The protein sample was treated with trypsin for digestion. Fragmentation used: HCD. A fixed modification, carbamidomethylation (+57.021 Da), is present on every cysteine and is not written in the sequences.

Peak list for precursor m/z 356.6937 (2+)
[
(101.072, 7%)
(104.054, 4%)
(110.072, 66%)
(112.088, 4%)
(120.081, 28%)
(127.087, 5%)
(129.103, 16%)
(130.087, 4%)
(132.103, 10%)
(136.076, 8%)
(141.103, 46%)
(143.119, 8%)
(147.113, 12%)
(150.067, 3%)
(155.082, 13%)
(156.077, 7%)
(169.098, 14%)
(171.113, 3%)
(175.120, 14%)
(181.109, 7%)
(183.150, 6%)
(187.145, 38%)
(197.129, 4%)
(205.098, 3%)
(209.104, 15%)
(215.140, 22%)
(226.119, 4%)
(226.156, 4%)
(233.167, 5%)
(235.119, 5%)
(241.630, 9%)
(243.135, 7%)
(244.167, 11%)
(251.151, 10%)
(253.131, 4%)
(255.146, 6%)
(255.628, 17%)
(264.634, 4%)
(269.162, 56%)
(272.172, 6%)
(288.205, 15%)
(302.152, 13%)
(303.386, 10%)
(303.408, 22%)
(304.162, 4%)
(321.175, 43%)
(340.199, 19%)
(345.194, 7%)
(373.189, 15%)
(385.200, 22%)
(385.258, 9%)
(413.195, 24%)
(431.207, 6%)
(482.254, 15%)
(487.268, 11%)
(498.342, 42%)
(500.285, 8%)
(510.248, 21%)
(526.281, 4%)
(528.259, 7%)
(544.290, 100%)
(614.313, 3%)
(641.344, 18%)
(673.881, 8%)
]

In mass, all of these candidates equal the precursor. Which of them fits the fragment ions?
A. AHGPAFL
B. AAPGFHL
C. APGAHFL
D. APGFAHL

Answer: D

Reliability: high, 99%
What each peak is: 110.072: immonium H, 120.081: immonium F, 127.087: PG-CO internal, 132.103: y1, 141.103: a2, 155.082: PG internal, 169.098: b2, 181.109: AH-CO internal, 205.098: GF internal, 209.104: AH internal, 226.119: b3, 251.151: y2-H2O, 269.162: y2, 302.152: PGF internal, 321.175: y6++, 340.199: y3, 345.194: a4, 373.189: b4, 413.195: GFAH internal, 487.268: y4, 510.248: PGFAH internal, 544.290: y5, 641.344: y6